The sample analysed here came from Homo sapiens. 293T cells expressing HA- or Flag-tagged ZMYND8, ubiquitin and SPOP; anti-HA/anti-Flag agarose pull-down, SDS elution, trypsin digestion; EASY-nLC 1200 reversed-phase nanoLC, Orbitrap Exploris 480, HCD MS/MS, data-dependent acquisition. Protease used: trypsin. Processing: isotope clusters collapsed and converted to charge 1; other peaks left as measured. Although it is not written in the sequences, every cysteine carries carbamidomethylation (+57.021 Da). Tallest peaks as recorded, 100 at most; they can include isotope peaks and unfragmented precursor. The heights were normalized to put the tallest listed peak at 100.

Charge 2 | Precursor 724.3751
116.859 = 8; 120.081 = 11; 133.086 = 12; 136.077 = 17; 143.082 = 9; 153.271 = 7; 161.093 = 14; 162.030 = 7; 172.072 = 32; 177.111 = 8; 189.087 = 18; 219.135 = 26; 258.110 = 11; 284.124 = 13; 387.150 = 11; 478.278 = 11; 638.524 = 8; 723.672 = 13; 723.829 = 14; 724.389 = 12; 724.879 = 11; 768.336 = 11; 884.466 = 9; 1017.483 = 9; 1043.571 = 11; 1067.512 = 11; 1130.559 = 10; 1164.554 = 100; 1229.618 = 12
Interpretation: STSESFIQHIVSL (90%)
Mass error: +0.1 ppm
Matched intensity: 32%
Cleavages seen: 5 of 12
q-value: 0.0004
Organism: Homo sapiens
Cleavage: one end was not made by the enzyme
Peak assignments:
219.135: y2+
1043.571: y9+
189.087: b2+
1017.483: b9+
1130.559: b10+
1229.618: b11+
258.110: b3-H2O+
387.150: b4-H2O+
161.093: a2+
478.278: internal QHIV
120.081: imm. F